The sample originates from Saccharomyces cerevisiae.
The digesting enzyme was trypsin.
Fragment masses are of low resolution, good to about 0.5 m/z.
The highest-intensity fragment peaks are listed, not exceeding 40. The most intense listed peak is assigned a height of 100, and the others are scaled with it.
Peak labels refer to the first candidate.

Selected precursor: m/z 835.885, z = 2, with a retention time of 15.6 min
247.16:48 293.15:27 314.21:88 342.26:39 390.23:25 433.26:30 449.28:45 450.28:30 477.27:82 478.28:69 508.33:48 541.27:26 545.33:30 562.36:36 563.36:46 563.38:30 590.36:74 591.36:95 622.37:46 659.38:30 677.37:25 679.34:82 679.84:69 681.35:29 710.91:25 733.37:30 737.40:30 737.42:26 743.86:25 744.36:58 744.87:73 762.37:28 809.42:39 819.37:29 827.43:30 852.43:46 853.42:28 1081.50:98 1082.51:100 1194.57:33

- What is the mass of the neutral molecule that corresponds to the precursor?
  Neutral mass: 1669.755 Da; formula: (m/z − 1.00728) × 2.

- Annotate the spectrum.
  508.33  y4
622.37  y5
737.40  y6
852.43  y7
1081.50  y9
541.27  y9 2+
1194.57  y10
679.34  y11 2+
743.86  y12 2+
314.21  b3
477.27  b4
590.36  b5
819.37  b7
433.26  y3-H2O
449.28  a4
562.36  a5
853.42  y7 isotope

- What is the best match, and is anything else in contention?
  AIEYLNDDDNGYIR - 0.99